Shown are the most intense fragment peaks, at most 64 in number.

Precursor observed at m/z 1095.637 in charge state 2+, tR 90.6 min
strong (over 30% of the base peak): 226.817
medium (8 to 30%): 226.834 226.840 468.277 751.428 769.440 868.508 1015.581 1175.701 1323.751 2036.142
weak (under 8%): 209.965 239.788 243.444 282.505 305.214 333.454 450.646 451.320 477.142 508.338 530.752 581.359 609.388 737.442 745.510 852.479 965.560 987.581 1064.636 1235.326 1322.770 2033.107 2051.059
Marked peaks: y1 451.320, y2 508.338, y3 609.388, y4 737.442, y5 852.479, y6 965.560, y8 1175.701, y9 1322.770, b1 468.277, b2 581.359, b4 769.440, b5 868.508, b6 1015.581, b4-H2O 751.428, a6 987.581, tag ion 305.214
First choice: (+304.21)-YLSTVFPILDQTGK(+304.21)
Certainty: 99%
Modifications: a TMTpro tag on the N-terminus and a TMTpro tag on K14
Formula: C90[13C]14H166N18[15N]4O28
Matched intensity: 42%
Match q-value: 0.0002
From protein: PAS domain-containing protein (Bd3679, Q6MH77)
Precursor neutral mass: 2189.259 Da

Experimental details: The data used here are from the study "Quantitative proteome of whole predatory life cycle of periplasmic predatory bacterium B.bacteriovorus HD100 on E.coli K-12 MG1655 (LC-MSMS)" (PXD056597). The biological material was derived from Bdellovibrio bacteriovorus HD100. Proteins were proteolysed with trypsin. Instrument | Orbitrap Fusion Lumos.